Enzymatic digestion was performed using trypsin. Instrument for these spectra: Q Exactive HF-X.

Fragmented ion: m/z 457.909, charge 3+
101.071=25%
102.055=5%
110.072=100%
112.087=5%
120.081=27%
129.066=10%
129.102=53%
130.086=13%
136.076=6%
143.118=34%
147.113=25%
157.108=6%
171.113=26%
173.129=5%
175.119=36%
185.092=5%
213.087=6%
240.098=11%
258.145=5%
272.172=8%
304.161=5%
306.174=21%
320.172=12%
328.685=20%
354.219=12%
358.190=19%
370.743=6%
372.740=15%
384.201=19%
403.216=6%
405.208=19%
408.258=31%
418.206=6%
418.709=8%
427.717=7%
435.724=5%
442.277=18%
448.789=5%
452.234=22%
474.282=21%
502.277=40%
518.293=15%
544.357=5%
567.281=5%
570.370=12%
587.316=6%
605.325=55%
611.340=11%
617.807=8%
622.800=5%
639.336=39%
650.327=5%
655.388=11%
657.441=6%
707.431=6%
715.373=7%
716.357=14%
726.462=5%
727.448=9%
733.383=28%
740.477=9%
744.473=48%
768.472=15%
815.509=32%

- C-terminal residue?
  Residue: arginine (R).

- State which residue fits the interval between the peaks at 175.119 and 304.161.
  The residue mass of glutamate (E) is 129.043, which matches the gap of 129.042.

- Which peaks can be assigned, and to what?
  y(1) = 175.12 | y(2) = 304.16 | y(3) = 405.21 | y(4) = 518.29 | y(5) = 605.33 | y(6) = 733.38 | y(7)^2 = 435.72 | b(4) = 502.28 | b(5) = 639.34 | b(5)^2 = 320.17 | b(6)^2 = 384.20 | b(7)^2 = 427.72 | y(1)-H2O = 157.11 | y(5)-H2O = 587.32 | y(6)-H2O = 715.37 | y(6)-NH3 = 716.36 | y(6)-H2O^2 = 358.19 | b(7)-H2O^2 = 418.71 | a(4) = 474.28 | a(5) = 611.34 | prec-NH3^3 = 452.23 | Q immonium = 101.07 | E immonium = 102.06 | H immonium = 110.07 | R-NH3 immonium = 112.09 | F immonium = 120.08

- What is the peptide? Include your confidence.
  1. RPTFHQSLTER (99%)

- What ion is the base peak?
  The ion H immonium accounts for m/z 110.072: the immonium ion of histidine.